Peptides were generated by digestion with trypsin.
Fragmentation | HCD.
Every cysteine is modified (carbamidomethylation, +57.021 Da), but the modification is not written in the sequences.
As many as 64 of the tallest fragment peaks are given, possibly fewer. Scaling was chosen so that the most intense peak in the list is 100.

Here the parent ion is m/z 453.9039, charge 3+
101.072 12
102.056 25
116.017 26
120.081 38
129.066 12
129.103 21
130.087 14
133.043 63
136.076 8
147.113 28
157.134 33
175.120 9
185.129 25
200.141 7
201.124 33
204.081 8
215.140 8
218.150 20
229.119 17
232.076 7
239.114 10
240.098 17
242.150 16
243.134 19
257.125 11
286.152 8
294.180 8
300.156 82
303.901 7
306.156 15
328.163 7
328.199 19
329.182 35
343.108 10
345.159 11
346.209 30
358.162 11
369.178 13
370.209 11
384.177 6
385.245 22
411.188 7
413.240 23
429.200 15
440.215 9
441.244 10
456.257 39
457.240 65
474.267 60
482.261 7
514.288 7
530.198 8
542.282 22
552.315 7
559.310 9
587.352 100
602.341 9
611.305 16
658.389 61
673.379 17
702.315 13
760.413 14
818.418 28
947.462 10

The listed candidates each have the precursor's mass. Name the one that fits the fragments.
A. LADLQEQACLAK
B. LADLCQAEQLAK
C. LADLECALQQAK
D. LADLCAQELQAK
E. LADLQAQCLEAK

Candidate C, LADLECALQQAK. The b and y ion matches total 6 for A, 6 for B, 14 for C, 7 for D and 6 for E.

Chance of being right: 99%
Peak annotations:
| m/z | ion |
|---|---|
| 587.35 | y5 |
| 300.16 | b3 |
| 457.24 | y4-NH3 |
| 133.04 | immonium C(cam) |
| 658.39 | y6 |
| 474.27 | y4 |
| 456.26 | y4-H2O |
| 329.18 | y3-NH3 |
| 201.12 | y2-NH3 |
| 157.13 | a2 |
| 346.21 | y3 |
| 147.11 | y1 |
| 818.42 | y7 |
| 102.06 | immonium E |
| 185.13 | b2 |
| 413.24 | b4 |
| 385.25 | a4 |
| 542.28 | b5 |
| 129.10 | y1-H2O |
| 218.15 | y2 |
| 243.13 | int LE |
| 328.20 | y3-H2O |
| 229.12 | int DL |
| 242.15 | int LQ |
| 429.20 | int ADLE |
| 130.09 | y1-NH3 |
| 702.32 | b6 |
| 101.07 | immonium Q |
| 345.16 | int CAL |
| 257.13 | int QQ |
| 370.21 | int LQQ |
| 358.16 | int DLE |
| 947.46 | y8 |
| 441.24 | int ALQQ |
| 215.14 | int LE-CO |
| 204.08 | int CA-CO |
| 294.18 | y5^2 |
| 232.08 | int CA |
| 514.29 | a5 |
| 328.16 | int QQA |
| 200.14 | y2-H2O |